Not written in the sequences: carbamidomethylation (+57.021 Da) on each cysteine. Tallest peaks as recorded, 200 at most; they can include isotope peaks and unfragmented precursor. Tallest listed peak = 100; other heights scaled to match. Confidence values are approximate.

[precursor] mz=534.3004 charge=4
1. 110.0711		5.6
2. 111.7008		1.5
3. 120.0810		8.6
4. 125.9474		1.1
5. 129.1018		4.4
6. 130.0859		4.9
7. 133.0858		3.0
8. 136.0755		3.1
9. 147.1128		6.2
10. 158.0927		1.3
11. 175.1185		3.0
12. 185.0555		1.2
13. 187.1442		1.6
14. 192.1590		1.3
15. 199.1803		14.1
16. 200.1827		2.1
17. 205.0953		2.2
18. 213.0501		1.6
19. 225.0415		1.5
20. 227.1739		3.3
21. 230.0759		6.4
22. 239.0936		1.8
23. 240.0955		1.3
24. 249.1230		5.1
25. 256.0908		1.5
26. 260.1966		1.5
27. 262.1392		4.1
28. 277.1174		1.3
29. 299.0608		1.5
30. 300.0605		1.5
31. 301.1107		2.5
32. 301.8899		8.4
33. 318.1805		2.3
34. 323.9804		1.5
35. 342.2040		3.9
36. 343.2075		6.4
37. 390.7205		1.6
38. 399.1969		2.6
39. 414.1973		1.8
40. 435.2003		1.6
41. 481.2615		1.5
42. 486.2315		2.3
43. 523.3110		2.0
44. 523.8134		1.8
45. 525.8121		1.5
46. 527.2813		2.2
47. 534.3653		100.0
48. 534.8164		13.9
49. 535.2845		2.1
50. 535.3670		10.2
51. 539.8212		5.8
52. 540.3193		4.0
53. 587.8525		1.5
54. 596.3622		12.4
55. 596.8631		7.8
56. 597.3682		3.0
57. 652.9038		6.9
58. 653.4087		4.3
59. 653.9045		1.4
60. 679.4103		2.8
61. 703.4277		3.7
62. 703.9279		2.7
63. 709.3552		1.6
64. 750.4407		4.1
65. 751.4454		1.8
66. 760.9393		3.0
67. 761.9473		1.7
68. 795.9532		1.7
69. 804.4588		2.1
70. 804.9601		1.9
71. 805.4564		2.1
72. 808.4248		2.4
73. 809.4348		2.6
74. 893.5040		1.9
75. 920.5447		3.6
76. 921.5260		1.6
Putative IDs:
1. LIDNASDTLILRPLISHDK - 99%
Modifications: none | Formula: C94H160N26O30 | Theoretical neutral mass: 2133.1794 Da | Mass error: -3.2 ppm | Explained intensity: 36% | Bonds covered: 12 of 18 | Observed mass: 2133.172 Da
Annotation: immonium H (110.0711) | y1-H2O (129.1018) | y1-NH3 (130.0859) | y1 (147.1128) | a2 (199.1803) | a2 M+1 (200.1827) | b2 (227.1739) | internal-DN (230.0759) | y2 (262.1392) | b3 (342.2040) | y3 (399.1969) | internal-IDNA (414.1973) | y4 (486.2315) | b5 (527.2813) | y9 2+ (539.8212) | y9 2+ M+1 (540.3193) | y10-NH3 2+ (587.8525) | y10 2+ (596.3622) | y10 2+ M+1 (596.8631) | y10 2+ M+2 (597.3682) | y11 2+ (652.9038) | y11 2+ M+1 (653.4087) | y11 2+ M+2 (653.9045) | y12 2+ (703.4277) | y12 2+ M+1 (703.9279) | y13 2+ (760.9393) | y14 2+ (804.4588) | y14 2+ M+1 (804.9601) | y14 2+ M+2 (805.4564)

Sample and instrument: The proteins had been digested by trypsin. Measured on Q Exactive (HCD).